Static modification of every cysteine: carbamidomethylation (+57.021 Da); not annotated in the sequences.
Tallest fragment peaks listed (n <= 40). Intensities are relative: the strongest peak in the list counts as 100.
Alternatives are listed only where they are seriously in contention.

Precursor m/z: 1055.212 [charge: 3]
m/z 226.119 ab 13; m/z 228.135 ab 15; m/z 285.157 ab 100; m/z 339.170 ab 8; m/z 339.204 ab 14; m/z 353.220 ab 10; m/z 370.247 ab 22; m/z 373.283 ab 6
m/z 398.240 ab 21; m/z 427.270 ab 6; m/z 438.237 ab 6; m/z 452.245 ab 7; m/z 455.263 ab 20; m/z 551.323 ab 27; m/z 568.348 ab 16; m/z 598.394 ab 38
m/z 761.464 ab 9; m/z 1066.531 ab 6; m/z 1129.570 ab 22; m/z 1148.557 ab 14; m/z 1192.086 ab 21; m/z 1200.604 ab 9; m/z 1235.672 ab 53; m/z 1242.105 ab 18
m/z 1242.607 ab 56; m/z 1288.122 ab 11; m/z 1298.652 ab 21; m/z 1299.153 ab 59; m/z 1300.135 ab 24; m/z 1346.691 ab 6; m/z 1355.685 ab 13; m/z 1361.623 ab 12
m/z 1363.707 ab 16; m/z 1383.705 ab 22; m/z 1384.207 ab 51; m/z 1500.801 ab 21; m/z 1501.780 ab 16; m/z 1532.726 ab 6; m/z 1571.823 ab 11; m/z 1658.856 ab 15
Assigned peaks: 226.119 [internal QP] | 228.135 [internal NI] | 285.157 [b3] | 339.204 [internal PQL] | 370.247 [a4] | 373.283 [y3] | 398.240 [b4] | 427.270 [a5] | 438.237 [b5-NH3] | 455.263 [b5] | 551.323 [b6-NH3] | 568.348 [b6] | 598.394 [y5] | 761.464 [y6] | 1066.531 [y18²⁺] | 1235.672 [y10] | 1242.105 [y21²⁺] | 1298.652 [y22²⁺] | 1299.153 [y22²⁺+i] | 1346.691 [y11-NH3] | 1383.705 [y24²⁺] | 1384.207 [y24²⁺+i] | 1500.801 [y12] | 1571.823 [y13] | 1658.856 [y14]
Best hit: VANIGIITSYNDMLSAHQPFETYPQLIK 0.50 / VANLGIITSYNDMLSAHQPFETYPQLIK 0.50

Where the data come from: Proteolytic enzyme: trypsin. Run on Q Exactive.